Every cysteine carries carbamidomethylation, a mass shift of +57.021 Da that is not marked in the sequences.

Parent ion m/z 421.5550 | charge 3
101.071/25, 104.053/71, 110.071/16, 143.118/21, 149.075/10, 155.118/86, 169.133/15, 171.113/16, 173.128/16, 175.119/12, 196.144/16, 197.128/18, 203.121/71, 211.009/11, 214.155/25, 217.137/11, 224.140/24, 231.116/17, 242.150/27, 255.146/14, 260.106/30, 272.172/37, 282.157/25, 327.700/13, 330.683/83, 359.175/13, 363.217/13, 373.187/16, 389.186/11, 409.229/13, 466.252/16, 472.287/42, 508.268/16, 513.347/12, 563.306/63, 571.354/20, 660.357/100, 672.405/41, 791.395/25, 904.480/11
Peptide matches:
1. VMQLMPPGHPR, 99%
Mods: none
Molecular formula: C55H91N17O13S2
Precursor mass error: +0.6 ppm
Explained intensity: 63%
Bonds covered: 9 of 10
Neutral mass: 1261.643 Da
Residues whose order the peaks leave open: V1-M2
Labelled peaks:
- 101.071: immonium Q
- 104.053: immonium M
- 110.071: immonium H
- 175.119: y1
- 203.121: a2
- 214.155: internal QL-CO
- 231.116: b2
- 242.150: internal QL
- 255.146: y2-NH3
- 260.106: internal MQ
- 272.172: y2
- 282.157: y5(2+)
- 330.683: y6(2+)
- 359.175: b3
- 373.187: internal MQL
- 409.229: y3
- 466.252: y4
- 563.306: y5
- 660.357: y6
- 791.395: y7
- 904.480: y8

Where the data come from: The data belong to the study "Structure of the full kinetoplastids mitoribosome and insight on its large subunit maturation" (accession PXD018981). Species in the dataset: Leishmania tarentolae and Trypanosoma cruzi cruzi. Cleavage enzyme: trypsin. Acquisition was done on Q Exactive.